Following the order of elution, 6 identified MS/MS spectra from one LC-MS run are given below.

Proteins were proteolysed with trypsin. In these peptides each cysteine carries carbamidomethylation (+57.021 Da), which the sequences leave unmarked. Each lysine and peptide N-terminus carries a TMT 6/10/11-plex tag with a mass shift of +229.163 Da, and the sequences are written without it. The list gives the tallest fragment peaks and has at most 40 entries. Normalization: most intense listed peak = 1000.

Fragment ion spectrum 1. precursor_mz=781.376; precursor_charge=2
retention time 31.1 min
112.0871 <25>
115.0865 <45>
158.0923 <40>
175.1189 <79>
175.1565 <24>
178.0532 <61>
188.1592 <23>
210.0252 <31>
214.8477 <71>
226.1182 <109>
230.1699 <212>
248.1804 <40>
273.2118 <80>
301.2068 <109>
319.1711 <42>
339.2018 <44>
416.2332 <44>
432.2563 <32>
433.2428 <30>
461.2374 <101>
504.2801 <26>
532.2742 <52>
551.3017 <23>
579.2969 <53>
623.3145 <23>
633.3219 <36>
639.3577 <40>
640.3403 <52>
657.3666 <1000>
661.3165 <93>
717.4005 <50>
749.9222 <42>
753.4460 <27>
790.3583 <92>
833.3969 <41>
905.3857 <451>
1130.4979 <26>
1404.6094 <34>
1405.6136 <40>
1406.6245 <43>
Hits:
1. ACAEEDPQLSGR: almost certain, 99%
Mods: only the fixed ones
Interpreted peaks: 112.09 immonium R-NH3, 158.09 y1-NH3, 175.12 y1, 226.12 int PQ, 230.17 whole tag, 273.21 a1, 301.21 b1, 319.17 y3, 339.20 int PQL, 432.26 y4, 433.24 a2, 461.24 b2, 504.28 a3, 532.27 b3, 633.32 a4, 639.36 y6-H2O, 640.34 y6-NH3, 657.37 y6, 661.32 b4, 790.36 b5, 905.39 b6, 1130.50 b8

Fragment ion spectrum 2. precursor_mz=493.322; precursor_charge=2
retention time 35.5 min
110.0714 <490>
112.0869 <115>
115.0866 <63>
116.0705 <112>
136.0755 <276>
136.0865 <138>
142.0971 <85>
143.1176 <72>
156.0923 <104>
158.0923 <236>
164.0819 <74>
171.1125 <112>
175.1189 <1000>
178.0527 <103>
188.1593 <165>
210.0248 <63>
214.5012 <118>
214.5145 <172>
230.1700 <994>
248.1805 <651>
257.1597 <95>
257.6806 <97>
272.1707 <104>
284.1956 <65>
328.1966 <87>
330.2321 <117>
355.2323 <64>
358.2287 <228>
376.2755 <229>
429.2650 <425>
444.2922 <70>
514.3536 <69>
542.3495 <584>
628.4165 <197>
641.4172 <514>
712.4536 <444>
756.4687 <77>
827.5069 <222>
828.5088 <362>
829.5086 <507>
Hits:
1. QAIVAVR: almost certain, 99%
Mods: only the fixed ones
Interpreted peaks: 112.09 immonium R-NH3, 143.12 int VA-CO, 158.09 y1-NH3, 171.11 int VA, 175.12 y1, 230.17 whole tag, 257.16 y2-NH3, 284.20 int AIV, 328.20 y3-NH3, 330.23 a1, 355.23 int AIVA, 358.23 b1, 429.27 b2, 444.29 y4, 514.35 a3, 542.35 b3, 628.42 y6, 641.42 b4, 712.45 b5

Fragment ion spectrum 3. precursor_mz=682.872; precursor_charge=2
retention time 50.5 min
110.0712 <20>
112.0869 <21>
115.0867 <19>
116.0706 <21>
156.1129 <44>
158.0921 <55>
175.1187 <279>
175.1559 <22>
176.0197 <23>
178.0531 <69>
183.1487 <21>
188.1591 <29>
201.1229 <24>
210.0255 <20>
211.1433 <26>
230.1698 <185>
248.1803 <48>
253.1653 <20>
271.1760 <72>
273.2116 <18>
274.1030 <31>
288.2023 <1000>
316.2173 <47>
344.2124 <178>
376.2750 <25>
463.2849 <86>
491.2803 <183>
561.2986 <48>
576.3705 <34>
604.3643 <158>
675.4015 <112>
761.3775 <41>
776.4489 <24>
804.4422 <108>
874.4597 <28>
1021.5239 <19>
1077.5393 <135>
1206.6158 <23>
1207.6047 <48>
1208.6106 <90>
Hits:
1. NFLAETGDIR: almost certain, 99%
Mods: only the fixed ones
Interpreted peaks: 112.09 immonium R-NH3, 158.09 y1-NH3, 175.12 y1, 230.17 whole tag, 271.18 y2-NH3, 274.10 int TGD, 288.20 y2, 316.22 a1, 344.21 b1, 463.28 a2, 491.28 b2, 561.30 y5, 576.37 a3, 604.36 b3, 675.40 b4, 761.38 y7, 776.45 a5, 804.44 b5, 874.46 y8, 1021.52 y9, 1077.54 b8

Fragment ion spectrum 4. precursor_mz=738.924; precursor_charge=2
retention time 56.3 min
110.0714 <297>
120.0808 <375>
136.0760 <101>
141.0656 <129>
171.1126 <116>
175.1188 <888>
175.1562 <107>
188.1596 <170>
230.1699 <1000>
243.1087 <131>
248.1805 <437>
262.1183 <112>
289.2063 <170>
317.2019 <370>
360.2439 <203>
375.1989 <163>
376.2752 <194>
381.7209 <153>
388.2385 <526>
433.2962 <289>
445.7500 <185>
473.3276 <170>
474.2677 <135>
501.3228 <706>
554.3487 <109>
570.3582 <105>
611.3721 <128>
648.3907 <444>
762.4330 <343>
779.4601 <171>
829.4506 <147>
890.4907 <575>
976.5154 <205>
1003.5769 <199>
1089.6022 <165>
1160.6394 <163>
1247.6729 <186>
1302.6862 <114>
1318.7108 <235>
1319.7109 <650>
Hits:
1. SALFNQIVAER: almost certain, 99%
Mods: only the fixed ones
Interpreted peaks: 120.08 immonium F, 171.11 int VA, 175.12 y1, 230.17 whole tag, 243.11 int NQ, 262.12 int FN, 289.21 a1, 317.20 b1, 360.24 a2, 375.20 y3, 388.24 b2, 473.33 a3, 474.27 y4, 501.32 b3, 648.39 b4, 762.43 b5, 829.45 y7, 890.49 b6, 976.52 y8, 1003.58 b7, 1089.60 y9, 1160.64 y10

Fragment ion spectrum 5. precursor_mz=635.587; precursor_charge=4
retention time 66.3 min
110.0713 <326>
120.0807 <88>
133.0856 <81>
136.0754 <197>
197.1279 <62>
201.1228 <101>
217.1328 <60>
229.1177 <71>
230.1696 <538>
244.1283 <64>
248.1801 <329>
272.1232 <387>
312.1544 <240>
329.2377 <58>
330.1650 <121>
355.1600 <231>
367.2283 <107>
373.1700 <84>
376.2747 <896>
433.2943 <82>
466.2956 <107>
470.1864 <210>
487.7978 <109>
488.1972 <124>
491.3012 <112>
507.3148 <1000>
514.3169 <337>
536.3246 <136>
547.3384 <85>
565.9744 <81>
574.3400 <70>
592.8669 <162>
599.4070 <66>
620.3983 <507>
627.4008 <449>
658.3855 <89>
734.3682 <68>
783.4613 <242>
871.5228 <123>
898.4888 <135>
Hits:
1. VANLPFVGSDVLASAACM(+15.99)DK: highly likely, 90%
Mods: oxidation on M18
Interpreted peaks: 120.08 immonium F, 230.17 whole tag, 244.13 int VGS, 329.24 b1, 376.27 y1, 491.30 y2, 514.32 b3, 574.34 y3-CH4SO, 599.41 a4, 627.40 b4, 734.37 y4-CH4SO, 871.52 b6

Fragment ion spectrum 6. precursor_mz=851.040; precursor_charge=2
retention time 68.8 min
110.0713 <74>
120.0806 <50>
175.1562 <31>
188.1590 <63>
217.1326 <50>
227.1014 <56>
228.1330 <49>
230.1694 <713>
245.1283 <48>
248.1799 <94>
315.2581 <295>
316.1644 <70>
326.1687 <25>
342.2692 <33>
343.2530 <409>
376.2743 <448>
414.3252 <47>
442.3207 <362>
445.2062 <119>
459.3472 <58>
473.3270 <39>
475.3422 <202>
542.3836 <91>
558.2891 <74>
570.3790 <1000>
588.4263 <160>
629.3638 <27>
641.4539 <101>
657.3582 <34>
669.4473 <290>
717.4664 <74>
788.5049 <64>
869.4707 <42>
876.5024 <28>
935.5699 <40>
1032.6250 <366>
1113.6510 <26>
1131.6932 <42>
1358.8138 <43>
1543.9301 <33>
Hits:
1. IVQVPFAELVK: almost certain, 99%
Mods: only the fixed ones
Interpreted peaks: 120.08 immonium F, 217.13 int PF-CO, 228.13 int VQ, 230.17 whole tag, 245.13 int PF, 315.26 a1, 316.16 int PFA, 343.25 b1, 376.27 y1, 414.33 a2, 442.32 b2, 445.21 int PFAE, 475.34 y2, 542.38 a3, 558.29 int PFAEL, 570.38 b3, 588.43 y3, 641.45 a4, 657.36 int PFAELV, 669.45 b4, 717.47 y4, 788.50 y5, 935.57 y6, 1032.63 y7, 1113.65 b8, 1131.69 y8, 1358.81 y10